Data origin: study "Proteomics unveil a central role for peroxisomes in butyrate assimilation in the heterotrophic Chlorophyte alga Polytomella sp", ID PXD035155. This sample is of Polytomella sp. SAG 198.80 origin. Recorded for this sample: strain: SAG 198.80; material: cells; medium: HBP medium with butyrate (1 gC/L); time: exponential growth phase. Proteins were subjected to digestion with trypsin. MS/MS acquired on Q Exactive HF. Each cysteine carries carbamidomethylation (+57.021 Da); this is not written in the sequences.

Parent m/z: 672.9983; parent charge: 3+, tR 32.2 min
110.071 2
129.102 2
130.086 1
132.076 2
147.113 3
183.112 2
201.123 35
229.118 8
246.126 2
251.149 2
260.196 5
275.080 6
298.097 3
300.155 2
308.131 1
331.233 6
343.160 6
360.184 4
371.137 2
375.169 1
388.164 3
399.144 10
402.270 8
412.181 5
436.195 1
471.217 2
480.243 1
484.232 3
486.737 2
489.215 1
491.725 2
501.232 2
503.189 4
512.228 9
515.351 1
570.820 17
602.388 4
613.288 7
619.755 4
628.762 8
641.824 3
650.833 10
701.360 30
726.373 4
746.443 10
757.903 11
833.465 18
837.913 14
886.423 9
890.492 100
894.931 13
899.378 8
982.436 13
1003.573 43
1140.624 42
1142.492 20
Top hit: DLNCITCHLGSGSSIAAIK (confidence 99%)
Modified residues: only the fixed ones
Calculated mass: 2015.9768 Da
Share of listed intensity explained: 82%
Cleavages seen: 16 of 18
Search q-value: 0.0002
Observed mass: 2015.973 Da
Stretches of unproven order: D1-L2, G12-S13
Explained peaks: y1 at 147.113; y2 at 260.196; y3 at 331.233; y4 at 402.270; y5 at 515.351; y6 at 602.388; y8 at 746.443; y9 at 833.465; y10 at 890.492; y11 at 1003.573; y12 at 1140.624; y12^2 at 570.820; y13^2 at 650.833; y14^2 at 701.360; y15^2 at 757.903; y16^2 at 837.913; y17^2 at 894.931; b2 at 229.118; b3 at 343.160; b4 at 503.189; y1-18 at 129.102; y1-17 at 130.086; y13-18^2 at 641.824; y17-17^2 at 886.423; a2 at 201.123; int. HL at 251.149; int. NC at 275.080; int. CH at 298.097; int. CIT at 375.169; int. LNC at 388.164; int. TCH at 399.144; int. NCIT at 489.215; int. ITCH at 512.228; Imm-H at 110.071